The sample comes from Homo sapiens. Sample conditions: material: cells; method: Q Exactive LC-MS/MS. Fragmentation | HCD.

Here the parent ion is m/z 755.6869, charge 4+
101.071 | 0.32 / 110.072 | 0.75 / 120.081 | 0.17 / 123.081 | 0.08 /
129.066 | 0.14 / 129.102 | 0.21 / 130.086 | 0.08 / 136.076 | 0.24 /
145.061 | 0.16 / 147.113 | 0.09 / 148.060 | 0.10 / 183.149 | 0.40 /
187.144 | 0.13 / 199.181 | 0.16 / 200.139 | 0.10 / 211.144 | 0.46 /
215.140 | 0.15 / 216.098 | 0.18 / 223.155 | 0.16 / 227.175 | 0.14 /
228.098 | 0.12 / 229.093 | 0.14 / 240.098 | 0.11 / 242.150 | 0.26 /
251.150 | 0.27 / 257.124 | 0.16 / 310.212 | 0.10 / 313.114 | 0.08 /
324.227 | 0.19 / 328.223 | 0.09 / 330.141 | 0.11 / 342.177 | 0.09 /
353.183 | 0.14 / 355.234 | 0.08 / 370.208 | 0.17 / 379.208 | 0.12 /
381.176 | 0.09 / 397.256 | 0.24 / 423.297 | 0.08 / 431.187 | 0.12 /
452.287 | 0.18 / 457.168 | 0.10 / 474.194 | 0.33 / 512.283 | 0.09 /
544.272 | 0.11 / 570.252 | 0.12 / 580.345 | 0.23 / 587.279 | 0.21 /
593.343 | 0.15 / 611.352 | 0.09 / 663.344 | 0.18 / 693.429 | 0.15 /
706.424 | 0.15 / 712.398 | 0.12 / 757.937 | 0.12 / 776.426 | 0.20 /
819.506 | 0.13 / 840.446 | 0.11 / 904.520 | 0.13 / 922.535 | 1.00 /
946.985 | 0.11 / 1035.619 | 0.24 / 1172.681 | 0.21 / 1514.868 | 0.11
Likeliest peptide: (carb)-TTNNIPLLQQILLTLQHLPLTVDHLK (fairly high)
Formula: C137H231N37O39; Bond coverage: 12 of 25; From protein: Serine/threonine-protein phosphatase 1 regulatory subunit 10 (PPP1R10, Q96QC0); Species: Homo sapiens
Assigned peaks:
immonium Q	101.071
immonium H	110.072
y1-H2O	129.102
y1-NH3	130.086
b1	145.061
y1	147.113
b2-H2O	228.098
internal-LLT-H2O	310.212
internal-IPL	324.227
internal-LLT	328.223
internal-TNN	330.141
internal-NNI	342.177
internal-LLQ	355.234
internal-LQQ	370.208
internal-LQH	379.208
y3	397.256
internal-PLLQ	452.287
b4-NH3	457.168
b4	474.194
y4	512.283
b5-NH3	570.252
internal-PLLQQ	580.345
b5	587.279
y5-H2O	593.343
y5	611.352
internal-PLTVDH	663.344
internal-PLLQQI	693.429
y6	712.398
y13++	757.937
y8-H2O	904.520
y8	922.535
y9	1035.619
y10	1172.681
y13	1514.868